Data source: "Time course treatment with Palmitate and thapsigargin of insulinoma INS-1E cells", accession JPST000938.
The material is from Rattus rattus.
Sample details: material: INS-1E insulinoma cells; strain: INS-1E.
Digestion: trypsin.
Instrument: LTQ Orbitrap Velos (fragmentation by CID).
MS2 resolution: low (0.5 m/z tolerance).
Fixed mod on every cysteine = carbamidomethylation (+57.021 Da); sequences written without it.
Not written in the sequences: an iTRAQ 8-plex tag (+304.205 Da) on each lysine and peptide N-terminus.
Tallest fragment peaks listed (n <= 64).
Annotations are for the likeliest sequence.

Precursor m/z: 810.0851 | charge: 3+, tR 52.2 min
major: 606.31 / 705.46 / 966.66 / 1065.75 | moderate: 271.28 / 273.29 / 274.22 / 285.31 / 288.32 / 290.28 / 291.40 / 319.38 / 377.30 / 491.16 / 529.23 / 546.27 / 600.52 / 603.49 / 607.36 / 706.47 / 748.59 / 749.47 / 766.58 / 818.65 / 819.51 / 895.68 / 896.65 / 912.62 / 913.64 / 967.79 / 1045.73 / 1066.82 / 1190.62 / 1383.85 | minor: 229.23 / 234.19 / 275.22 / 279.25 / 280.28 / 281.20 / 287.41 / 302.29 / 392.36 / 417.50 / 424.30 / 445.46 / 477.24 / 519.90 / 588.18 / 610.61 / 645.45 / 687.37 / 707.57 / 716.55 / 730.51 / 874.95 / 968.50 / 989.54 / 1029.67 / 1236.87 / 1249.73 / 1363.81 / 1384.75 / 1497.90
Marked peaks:
290.28 → y_2
377.30 → y_3
491.16 → y_5
606.31 → y_6
705.46 → y_7
818.65 → y_8
1045.73 → y_10
1249.73 → y_12
1363.81 → y_13
748.59 → b_5
895.68 → b_6
966.66 → b_7
1065.75 → b_8
1236.87 → b_10
1383.85 → b_11
1497.90 → b_12
273.29 → y_2-NH3
687.37 → y_7-H2O
913.64 → y_9-H2O
588.18 → y_11-H2O²⁺
730.51 → b_5-H2O
607.36 → y_6 13C
706.47 → y_7 13C
749.47 → b_5 13C
819.51 → y_8 13C
896.65 → b_6 13C
967.79 → b_7 13C
1066.82 → b_8 13C
1384.75 → b_11 13C
Likeliest peptide: GDSALFAVNGFNILVDGGSDR [confident]
PTMs: only the fixed ones | Monoisotopic mass: 2427.2337 Da | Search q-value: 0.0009 | Order taken from the database: G1-L5, D20-R21